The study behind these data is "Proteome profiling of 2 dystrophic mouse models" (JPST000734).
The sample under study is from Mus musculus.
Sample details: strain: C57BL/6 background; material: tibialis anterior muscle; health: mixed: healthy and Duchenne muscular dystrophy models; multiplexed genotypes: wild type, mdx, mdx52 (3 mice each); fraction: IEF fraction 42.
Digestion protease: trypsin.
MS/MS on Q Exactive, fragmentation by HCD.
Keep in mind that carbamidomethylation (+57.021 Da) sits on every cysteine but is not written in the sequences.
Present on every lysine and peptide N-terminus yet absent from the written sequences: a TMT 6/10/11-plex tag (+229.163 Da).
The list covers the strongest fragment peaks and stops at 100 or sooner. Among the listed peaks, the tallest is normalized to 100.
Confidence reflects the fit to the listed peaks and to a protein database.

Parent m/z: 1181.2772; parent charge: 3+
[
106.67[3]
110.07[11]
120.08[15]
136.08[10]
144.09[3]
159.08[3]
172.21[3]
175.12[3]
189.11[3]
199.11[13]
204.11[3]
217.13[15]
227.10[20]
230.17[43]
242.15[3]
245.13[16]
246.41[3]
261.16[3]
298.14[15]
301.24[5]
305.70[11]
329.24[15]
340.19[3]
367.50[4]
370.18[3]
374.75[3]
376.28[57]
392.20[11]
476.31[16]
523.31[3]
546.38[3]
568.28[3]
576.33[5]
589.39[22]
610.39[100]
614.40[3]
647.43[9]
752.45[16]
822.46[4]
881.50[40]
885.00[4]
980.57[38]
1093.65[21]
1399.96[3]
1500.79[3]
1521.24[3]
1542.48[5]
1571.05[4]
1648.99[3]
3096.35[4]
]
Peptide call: VFLYEVLPEAPFFLECNSFTSPDPHK
Probability: 90%
Modified residues: only the fixed ones | Elemental formula: C162[13C]8H247N33[15N]2O45S | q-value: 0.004 | From protein: Coronin-7 (Coro7, Q9D2V7) | Precursor neutral mass: 3540.810 Da | Residues whose order the peaks leave open: P8-S21, P22-D23, P24-H25
Matched peaks: 610.39 (y3); 376.28 (y1); 230.17 (tag ion); 881.50 (b5); 980.57 (b6); 589.39 (b3); 1093.65 (b7); 227.10 (int. PE); 245.13 (int. PF); 752.45 (b4); 476.31 (b2); 298.14 (int. PEA); 329.24 (b1); 217.13 (int. PF-CO); 120.08 (imm(F)); 199.11 (int. PE-CO); 305.70 (y3²⁺); 110.07 (imm(H)); 392.20 (int. PFF); 136.08 (imm(Y)); 301.24 (a1); 822.46 (y5); 261.16 (int. FL); 340.19 (int. LPE)